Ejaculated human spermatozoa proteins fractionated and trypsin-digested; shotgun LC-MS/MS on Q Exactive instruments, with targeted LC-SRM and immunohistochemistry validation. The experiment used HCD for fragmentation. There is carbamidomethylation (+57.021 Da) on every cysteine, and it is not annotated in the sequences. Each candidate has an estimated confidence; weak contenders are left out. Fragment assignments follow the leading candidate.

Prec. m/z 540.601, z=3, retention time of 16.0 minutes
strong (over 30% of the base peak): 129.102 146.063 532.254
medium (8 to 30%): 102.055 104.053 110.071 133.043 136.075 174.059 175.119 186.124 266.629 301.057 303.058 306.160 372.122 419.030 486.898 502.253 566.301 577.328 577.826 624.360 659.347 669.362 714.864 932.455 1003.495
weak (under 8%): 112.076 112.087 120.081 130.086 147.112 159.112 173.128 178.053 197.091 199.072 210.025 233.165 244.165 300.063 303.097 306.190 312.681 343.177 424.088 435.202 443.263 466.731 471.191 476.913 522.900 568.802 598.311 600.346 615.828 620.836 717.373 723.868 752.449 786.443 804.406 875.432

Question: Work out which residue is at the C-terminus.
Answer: Arginine, i.e. R.

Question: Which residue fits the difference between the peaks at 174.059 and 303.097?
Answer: With a residue mass of 129.043, glutamate (E) matches the gap of 129.038.

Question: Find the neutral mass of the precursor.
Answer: 1618.781 Da. Working: subtract the proton mass 1.00728 from the m/z, then multiply by 3.

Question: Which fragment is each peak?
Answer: 175.119: y1, 306.160: y2, 435.202: y3, 532.254: y4, 266.629: y4^2, 717.373: y6, 804.406: y7, 875.432: y8, 932.455: y9, 466.731: y9^2, 1003.495: y10, 502.253: y10^2, 566.301: y11^2, 615.828: y12^2, 659.347: y13^2, 723.868: y14^2, 174.059: b1, 303.097: b2, 714.864: y14-18^2, 372.122: b3-18, 471.191: b4-18, 146.063: a1, 186.124: internal GK, 102.055: immonium E, 104.053: immonium M, 112.087: immonium R-17

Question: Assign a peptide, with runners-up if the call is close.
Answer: [+42.0106]-MESVKAGASGKPEMR
Match probability: 99%
Lower-ranked matches: nothing close

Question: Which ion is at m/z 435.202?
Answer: The ion y3 gives the peak at m/z 435.202; it corresponds to the last 3 residues (EMR), charge 1+.

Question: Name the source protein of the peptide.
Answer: Thioredoxin domain-containing protein 2 (TXNDC2, Q86VQ3), residues 9 to 23.

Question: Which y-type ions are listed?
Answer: y1, y2, y3, y4, y6, y7, y8, y9, y10, y11, y12, y13 and y14.